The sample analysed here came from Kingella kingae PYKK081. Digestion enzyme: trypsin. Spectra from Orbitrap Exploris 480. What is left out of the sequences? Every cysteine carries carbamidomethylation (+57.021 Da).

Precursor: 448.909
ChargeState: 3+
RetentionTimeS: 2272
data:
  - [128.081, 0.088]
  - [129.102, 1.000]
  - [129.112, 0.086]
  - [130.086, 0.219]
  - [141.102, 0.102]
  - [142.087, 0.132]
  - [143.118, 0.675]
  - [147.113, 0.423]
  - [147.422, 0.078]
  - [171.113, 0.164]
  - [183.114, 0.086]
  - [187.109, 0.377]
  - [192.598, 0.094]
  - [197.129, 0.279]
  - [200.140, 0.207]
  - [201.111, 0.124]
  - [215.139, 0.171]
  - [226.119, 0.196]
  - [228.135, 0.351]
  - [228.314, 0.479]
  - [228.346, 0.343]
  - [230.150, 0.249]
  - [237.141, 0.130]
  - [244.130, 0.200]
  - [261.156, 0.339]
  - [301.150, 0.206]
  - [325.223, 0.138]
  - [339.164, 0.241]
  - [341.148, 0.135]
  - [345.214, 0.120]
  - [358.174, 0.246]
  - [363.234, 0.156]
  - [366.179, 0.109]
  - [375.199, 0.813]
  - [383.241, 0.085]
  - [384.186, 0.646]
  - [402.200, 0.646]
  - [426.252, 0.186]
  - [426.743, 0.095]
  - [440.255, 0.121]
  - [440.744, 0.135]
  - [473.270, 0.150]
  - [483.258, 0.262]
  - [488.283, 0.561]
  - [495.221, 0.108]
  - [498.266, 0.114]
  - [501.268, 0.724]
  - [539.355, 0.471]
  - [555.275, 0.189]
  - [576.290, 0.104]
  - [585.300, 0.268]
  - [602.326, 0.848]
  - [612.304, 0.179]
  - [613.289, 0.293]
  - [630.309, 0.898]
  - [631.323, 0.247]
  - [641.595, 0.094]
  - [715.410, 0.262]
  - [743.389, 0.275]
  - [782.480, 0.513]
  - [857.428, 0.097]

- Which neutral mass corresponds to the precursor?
  The m/z less the proton mass (1.00728), all multiplied by 3, is 1343.705 Da.

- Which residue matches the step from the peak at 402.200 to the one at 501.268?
  The residue mass of valine (V) is 99.068, which matches the gap of 99.068.

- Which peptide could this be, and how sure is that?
  KGDTVELNINNK
ID confidence: near certain, 99%

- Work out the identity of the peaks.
  129.102 = y_1-H2O; 130.086 = y_1-NH3; 147.113 = y_1; 192.598 = b_4-H2O++; 200.140 = int LN-CO; 228.135 = int LN; 244.130 = y_2-NH3; 261.156 = y_2; 301.150 = b_3; 358.174 = y_3-NH3; 375.199 = y_3; 384.186 = b_4-H2O; 402.200 = b_4; 473.270 = a_5; 483.258 = b_5-H2O; 488.283 = y_4; 501.268 = b_5; 585.300 = y_5-NH3; 602.326 = y_5; 612.304 = b_6-H2O; 613.289 = b_6-NH3; 630.309 = b_6; 715.410 = y_6; 743.389 = b_7

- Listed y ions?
  y1, y2, y3, y4, y5 and y6.

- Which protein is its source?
  Serralysin (NCTC10529_01671, A0AAX2J4U5), residues 390 to 401.

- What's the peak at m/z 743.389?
  What appears at m/z 743.389 is b_7, namely the first 7 residues (KGDTVEL), charge 1+.

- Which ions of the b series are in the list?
  b3, b4, b5, b6 and b7.